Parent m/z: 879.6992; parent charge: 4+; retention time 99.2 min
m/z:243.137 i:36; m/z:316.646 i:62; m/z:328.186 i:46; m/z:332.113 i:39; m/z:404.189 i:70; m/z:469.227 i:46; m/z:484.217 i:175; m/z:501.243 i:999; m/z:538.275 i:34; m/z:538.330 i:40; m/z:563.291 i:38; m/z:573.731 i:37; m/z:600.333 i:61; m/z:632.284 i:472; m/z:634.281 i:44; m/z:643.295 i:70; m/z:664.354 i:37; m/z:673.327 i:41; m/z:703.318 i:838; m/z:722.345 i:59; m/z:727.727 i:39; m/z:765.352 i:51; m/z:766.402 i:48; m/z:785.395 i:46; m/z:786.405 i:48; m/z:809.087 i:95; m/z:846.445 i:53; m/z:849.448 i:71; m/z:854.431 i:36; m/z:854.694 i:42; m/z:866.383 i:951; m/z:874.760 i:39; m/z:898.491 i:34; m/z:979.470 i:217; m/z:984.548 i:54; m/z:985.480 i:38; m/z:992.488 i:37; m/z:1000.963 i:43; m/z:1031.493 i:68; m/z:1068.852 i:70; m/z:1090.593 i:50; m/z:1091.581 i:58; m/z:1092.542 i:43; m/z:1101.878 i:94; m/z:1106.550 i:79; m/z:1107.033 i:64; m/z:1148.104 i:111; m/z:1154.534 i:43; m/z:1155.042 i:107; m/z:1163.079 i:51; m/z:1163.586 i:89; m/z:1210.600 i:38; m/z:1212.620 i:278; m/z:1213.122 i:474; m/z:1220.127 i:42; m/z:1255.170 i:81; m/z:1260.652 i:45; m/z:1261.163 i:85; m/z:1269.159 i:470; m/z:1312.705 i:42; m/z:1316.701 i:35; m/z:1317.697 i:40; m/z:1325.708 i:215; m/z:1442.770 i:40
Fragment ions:
404.189: y3 +NDR
501.243: y4 +P
632.284: y5 +M
316.646: y5(2+)
703.318: y6 +A
866.383: y7 +Y
979.470: y8 +L
1092.542: y9 +L
1210.600: y20(2+)
1068.852: y27(3+)
1101.878: y28(3+) +V
1090.593: b19(2+)
1148.104: b20(2+) +D
1212.620: b21(2+) +E
1269.159: b22(2+) +L
846.445: b22(3+)
1325.708: b23(2+) +L
1442.770: b25(2+) +YA
484.217: y4-NH3
538.275: y9-NH3(2+)
1260.652: b22-NH3(2+)
1316.701: b23-H2O(2+)
243.137: int(EL)
328.186: int(VLD)
1213.122: b21(2+) M+1
1261.163: b22-NH3(2+) M+1
Candidate: VIVLDEADKLLSQDYNHLLDELLYAMPNDR (confidence 0.90)
Formula: C156H247N39O51S
Theoretical neutral mass: 3514.7654 Da
Precursor error: +0.7 ppm
Intensity explained: 75%

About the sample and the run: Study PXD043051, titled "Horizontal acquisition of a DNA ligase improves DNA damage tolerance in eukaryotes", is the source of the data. The sample was sourced from Adineta vaga. Sample conditions: material: whole animal soluble protein extract. Enzyme: trypsin. The mass spectrometer was timsTOF Pro.